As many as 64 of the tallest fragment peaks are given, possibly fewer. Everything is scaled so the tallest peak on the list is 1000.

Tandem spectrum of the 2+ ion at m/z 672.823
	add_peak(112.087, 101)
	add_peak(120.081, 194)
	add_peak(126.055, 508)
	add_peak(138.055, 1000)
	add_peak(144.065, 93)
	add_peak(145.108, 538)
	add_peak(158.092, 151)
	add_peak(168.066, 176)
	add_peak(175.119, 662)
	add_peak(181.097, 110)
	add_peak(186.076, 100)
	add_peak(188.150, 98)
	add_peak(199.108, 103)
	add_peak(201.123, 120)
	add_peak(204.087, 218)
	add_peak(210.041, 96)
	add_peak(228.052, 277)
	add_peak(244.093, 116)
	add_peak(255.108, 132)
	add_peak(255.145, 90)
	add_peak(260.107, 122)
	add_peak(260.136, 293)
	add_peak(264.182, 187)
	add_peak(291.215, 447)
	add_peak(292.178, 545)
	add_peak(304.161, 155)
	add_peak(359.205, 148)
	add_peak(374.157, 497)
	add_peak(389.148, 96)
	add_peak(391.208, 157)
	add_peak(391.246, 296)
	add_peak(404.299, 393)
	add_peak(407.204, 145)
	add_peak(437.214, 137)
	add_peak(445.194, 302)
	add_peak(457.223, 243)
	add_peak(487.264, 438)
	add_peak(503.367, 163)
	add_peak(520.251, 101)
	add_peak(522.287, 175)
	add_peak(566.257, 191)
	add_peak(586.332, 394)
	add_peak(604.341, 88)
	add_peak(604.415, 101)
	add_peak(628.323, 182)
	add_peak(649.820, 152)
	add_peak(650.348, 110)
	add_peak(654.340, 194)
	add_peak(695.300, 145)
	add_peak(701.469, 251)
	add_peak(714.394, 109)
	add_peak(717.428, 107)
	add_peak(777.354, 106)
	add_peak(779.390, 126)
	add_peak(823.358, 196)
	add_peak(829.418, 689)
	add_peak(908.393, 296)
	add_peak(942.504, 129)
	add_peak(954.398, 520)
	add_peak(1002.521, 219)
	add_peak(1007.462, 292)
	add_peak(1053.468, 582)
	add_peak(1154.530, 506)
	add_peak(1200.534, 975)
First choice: (itraq4)-FVMQEEFS(fo)R (90%)
Molecular formula: C57[13C]3H89N14[15N]O18S
Calculated mass: 1343.6302 Da
Bond coverage: 7 of 8
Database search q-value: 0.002
Order not shown by the fragments: F7-S8
Ion assignments: 112.087 = imm R-NH3, 120.081 = imm F, 145.108 = intact tag, 158.092 = y(1)-NH3, 175.119 = y(1), 264.182 = a(1), 292.178 = b(1), 389.148 = int. MQE, 391.246 = b(2), 437.214 = y(3), 522.287 = b(3), 566.257 = y(4), 650.348 = b(4), 695.300 = y(5), 779.390 = b(5), 823.358 = y(6), 954.398 = y(7), 1053.468 = y(8)

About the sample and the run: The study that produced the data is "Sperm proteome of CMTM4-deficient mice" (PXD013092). The biological material was derived from Mus musculus. Experimental condition: material: sperm; itraq mix: Cmtm4 knockout and wild type. Proteolysis was carried out with trypsin. The instrument in this experiment was Q Exactive.